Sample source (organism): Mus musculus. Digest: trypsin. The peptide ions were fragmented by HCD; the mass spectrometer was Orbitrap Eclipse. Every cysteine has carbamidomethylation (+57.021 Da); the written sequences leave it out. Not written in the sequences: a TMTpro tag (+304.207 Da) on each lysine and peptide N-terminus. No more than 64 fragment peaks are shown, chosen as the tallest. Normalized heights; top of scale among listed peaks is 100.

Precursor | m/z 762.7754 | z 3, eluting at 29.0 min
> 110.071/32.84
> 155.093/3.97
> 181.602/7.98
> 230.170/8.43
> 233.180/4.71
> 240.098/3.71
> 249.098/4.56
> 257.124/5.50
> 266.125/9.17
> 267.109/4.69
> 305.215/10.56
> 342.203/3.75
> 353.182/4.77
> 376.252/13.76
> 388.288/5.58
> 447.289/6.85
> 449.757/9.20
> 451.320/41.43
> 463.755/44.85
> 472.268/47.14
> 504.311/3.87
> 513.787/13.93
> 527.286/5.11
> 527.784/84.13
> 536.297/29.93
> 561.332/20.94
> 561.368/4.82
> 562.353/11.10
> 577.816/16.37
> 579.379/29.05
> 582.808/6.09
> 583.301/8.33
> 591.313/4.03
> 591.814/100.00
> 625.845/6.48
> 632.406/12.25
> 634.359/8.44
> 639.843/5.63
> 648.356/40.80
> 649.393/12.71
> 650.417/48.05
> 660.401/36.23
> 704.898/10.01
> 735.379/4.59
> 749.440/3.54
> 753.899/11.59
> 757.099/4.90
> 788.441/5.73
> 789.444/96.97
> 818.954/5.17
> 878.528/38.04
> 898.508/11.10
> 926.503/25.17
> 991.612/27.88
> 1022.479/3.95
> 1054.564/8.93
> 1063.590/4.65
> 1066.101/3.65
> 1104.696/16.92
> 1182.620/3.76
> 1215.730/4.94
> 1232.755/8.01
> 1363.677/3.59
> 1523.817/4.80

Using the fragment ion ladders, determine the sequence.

For precursor m/z 762.7754 and charge 3+: neutral mass 2285.304 Da.

y series from the C-terminal end, starting value H2O + H+ (19.018):
y1 451.320: +432.302 = K(+304.21)
y2 579.379: +128.059 = Q
y3 650.417: +71.038 = A
y5 878.528: +228.111 = tentatively D + L/I, or E + V, or M + P, order unknown
y6 991.612: +113.084 = L/I
y7 1104.696: +113.084 = L/I
y8 1232.755: +128.059 = Q
The whole peptide (MH+) lies 1053.56 above the last y ion, matching an unresolved gap

With a proton (1.007) as the starting point, the b ladder from the N-terminus reads:
b1 376.252: +375.245 = A with the terminal +304.21
b2 447.289: +71.037 = A
b3 504.311: +57.022 = G
b4 561.332: +57.021 = G
b5 660.401: +99.069 = V
b6 789.444: +129.043 = E
b7 926.503: +137.059 = H
b8 1054.564: +128.061 = Q
b9 1182.620: +128.056 = Q
b? 1523.817: +341.197 = an unresolved gap

Joining the ladders at b 1523.817 and y 878.528: 115.03 = D
Joining the ladders at b 1523.817 and y 650.417: 113.08 = L/I

The peptide matched here is AAGGVEHQQLLDLAQK; its mass is calculated as 2285.299 Da. Caveat: nothing in these steps tells L from I.

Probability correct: 0.99
Identified fragments:
Imm-H	110.071
internal EH-H2O	249.098
internal QQ	257.124
internal HQ	266.125
internal EH	267.109
cleaved tag	305.215
internal LLD	342.203
b1+	376.252
b2+	447.289
y1+	451.320
b7++	463.755
b3+	504.311
b8++	527.784
b4+	561.332
y2-H2O+	561.368
y2-NH3+	562.353
y2+	579.379
b9-H2O++	582.808
b9-NH3++	583.301
b9++	591.814
y3-H2O+	632.406
b10-NH3++	639.843
b10++	648.356
y3+	650.417
b5+	660.401
b11++	704.898
y10++	749.440
b12-NH3++	753.899
parent-NH3+++	757.099
b6+	789.444
b13++	818.954
y5+	878.528
a7+	898.508
b7+	926.503
y6+	991.612
b8+	1054.564
y7+	1104.696
b9+	1182.620
y8-NH3+	1215.730
y8+	1232.755
b12+	1523.817